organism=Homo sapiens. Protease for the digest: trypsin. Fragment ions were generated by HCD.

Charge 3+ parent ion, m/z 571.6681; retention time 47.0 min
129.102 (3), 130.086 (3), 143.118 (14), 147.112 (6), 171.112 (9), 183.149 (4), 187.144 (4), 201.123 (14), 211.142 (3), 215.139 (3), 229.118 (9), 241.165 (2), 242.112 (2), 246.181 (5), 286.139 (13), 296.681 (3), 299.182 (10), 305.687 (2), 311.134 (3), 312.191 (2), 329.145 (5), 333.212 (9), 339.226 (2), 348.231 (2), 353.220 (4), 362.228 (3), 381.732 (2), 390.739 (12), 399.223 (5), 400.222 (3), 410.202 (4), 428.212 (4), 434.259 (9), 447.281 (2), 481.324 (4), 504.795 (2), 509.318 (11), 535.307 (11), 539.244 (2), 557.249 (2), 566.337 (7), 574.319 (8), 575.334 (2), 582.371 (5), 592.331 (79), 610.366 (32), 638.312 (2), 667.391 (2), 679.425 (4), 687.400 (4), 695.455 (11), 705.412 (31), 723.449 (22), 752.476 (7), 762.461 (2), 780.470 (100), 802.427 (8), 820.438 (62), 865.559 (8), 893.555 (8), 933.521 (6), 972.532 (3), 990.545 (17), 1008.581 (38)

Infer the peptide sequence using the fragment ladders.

The precursor ion at m/z 571.6681 carries charge 3+, so its neutral mass is 1711.982 Da.

y series read C-terminus first; origin at water plus a proton (19.018):
y1 147.112: +128.094 = K
y2 246.181: +99.069 = V
y3 333.212: +87.031 = S
y4 434.259: +101.047 = T
y5 535.307: +101.048 = T
y6 592.331: +57.024 = G
y7 705.412: +113.081 = L/I
y8 820.438: +115.026 = D
y9 933.521: +113.083 = L/I
y10 990.545: +57.024 = G
Delta (MH+ - last y): 722.44 = residues left unassigned

b-ion series, N-terminus onward, starting at 1.007 (a proton):
b ion 299.182: +298.175 = residues left unassigned
b ion 509.318: +210.136 = possibly L/I + P (order not shown)
b ion 610.366: +101.048 = T
b ion 723.449: +113.083 = L/I
b ion 780.470: +57.021 = G
b ion 893.555: +113.085 = L/I
b ion 1008.581: +115.026 = D

Reading, N- to C-terminus: [298.175][210.136]TLGLDLGTTSVK (unresolved stretches are given as masses). I and L are not distinguished.

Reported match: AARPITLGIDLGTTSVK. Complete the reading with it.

298.175: AAR, 298.175 by calculation
210.136: PI, 210.137 by calculation
Calculated mass 1711.983 Da; observed 1711.982 Da.

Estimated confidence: secure, 99%
Annotation: {"y1": 147.112, "y2": 246.181, "y3": 333.212, "y4": 434.259, "y5": 535.307, "y6": 592.331, "y7": 705.412, "y8": 820.438, "y9": 933.521, "y10": 990.545, "b3": 299.182, "b5": 509.318, "b6": 610.366, "b6^2": 305.687, "b7": 723.449, "b7^2": 362.228, "b8": 780.470, "b8^2": 390.739, "b9": 893.555, "b9^2": 447.281, "b10": 1008.581, "b10^2": 504.795, "y1-H2O": 129.102, "y1-NH3": 130.086, "y6-H2O": 574.319, "y7-H2O": 687.400, "y8-H2O": 802.427, "y10-H2O": 972.532, "b6-H2O^2": 296.681, "b7-H2O^2": 353.220, "b8-H2O": 762.461, "b8-H2O^2": 381.732, "a5": 481.324, "a6": 582.371, "a7": 695.455, "a8": 752.476, "a9": 865.559, "internal LG-CO": 143.118, "internal LG": 171.112, "internal PI-CO": 183.149, "internal IT-CO": 187.144, "internal ID-CO": 201.123, "internal PI": 211.142, "internal IT": 215.139, "internal ID": 229.118, "internal GID": 286.139, "internal PIT": 312.191, "internal LGID": 399.223}